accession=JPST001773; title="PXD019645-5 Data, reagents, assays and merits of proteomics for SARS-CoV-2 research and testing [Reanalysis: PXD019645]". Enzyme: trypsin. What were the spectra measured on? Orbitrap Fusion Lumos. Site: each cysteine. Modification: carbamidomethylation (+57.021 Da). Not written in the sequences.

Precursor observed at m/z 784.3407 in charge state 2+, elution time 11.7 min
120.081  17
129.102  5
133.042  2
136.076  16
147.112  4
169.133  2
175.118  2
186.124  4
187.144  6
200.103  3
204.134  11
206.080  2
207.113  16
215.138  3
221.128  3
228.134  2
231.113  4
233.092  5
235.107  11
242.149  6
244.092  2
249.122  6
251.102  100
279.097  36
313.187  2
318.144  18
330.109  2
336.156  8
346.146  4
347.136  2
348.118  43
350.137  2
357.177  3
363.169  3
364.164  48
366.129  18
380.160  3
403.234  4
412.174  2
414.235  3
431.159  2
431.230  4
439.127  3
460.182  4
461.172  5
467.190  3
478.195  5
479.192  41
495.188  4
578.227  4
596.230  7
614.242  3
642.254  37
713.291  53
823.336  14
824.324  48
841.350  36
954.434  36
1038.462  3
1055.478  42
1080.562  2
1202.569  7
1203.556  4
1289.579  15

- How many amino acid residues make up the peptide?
  Residues: 13.

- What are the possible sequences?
  * DYSFTIQAYDCGK | 99%

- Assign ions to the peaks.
  m/z 251.102: a2
m/z 713.291: y6
m/z 364.164: y3
m/z 824.324: y7-NH3
m/z 348.118: b3-H2O
m/z 1055.478: y9
m/z 479.192: y4
m/z 642.254: y5
m/z 841.350: y7
m/z 954.434: y8
m/z 279.097: b2
m/z 366.129: b3
m/z 318.144: internal SFT-H2O
m/z 120.081: imm(F)
m/z 207.113: internal SF-CO
m/z 136.076: imm(Y)
m/z 1289.579: y11
m/z 823.336: y7-H2O
m/z 235.107: internal SF
m/z 204.134: y2
m/z 336.156: internal SFT
m/z 596.230: b5-H2O
m/z 242.149: internal IQ
m/z 187.144: internal TI-CO
m/z 249.122: internal FT
m/z 129.102: y1-H2O
m/z 478.195: internal QAYD
m/z 495.188: b4-H2O
m/z 231.113: internal FT-H2O
m/z 186.124: y2-H2O
m/z 147.112: y1
m/z 414.235: internal TIQA
m/z 215.138: internal TI
m/z 439.127: internal YDC
m/z 221.128: internal FT-CO
m/z 1038.462: y9-NH3
m/z 614.242: b5
m/z 200.103: internal QA
m/z 412.174: y7-H2O²⁺
m/z 133.042: imm(C(cam))
m/z 347.136: y3-NH3
m/z 313.187: internal IQA

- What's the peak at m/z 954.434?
  The peak at m/z 954.434 is y8: the last 8 residues (IQAYDCGK), charge 1+.

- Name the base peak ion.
  Ion: a2. m/z: 251.102. Corresponds to the first 2 residues (DY), charge 1+, minus CO.

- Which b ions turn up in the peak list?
  b2, b3 and b5.

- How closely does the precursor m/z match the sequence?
  Calculated m/z 784.3403 implies an error of +0.5 ppm.